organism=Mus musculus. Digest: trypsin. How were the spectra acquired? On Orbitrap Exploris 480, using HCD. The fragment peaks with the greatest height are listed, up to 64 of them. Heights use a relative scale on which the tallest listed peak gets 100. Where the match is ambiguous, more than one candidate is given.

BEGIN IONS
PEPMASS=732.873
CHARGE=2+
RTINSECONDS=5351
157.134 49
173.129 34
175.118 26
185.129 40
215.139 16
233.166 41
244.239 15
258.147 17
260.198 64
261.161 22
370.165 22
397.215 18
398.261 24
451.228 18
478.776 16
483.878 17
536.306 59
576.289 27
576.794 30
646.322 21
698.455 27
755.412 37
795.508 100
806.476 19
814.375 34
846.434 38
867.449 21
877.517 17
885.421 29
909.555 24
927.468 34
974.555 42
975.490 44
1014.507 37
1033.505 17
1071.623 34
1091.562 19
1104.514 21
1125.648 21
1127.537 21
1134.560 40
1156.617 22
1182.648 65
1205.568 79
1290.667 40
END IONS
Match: ALEHFTDLYDIK
How sure: confident
Alternatives: none
Modifications: none
Calculated monoisotopic mass: 1463.7296 Da
Intensity explained: 32%
Bond coverage: 7 of 11
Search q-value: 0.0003
Precursor neutral mass: 1463.731 Da
Ions assigned: 1205.568 b10 | 260.198 y2 | 157.134 a2 | 1134.560 y9-17 | 185.129 b2 | 1014.507 y8 | 814.375 b7 | 927.468 b8 | 576.794 y9^2 13C | 576.289 y9^2 | 867.449 y7 | 451.228 b4
Another precursor seems to contribute: ALVGSENPPLTVIR [z=2] - 175.118 y1 | 698.455 y6 | 795.508 y7 | 909.555 y8 | 1182.648 y11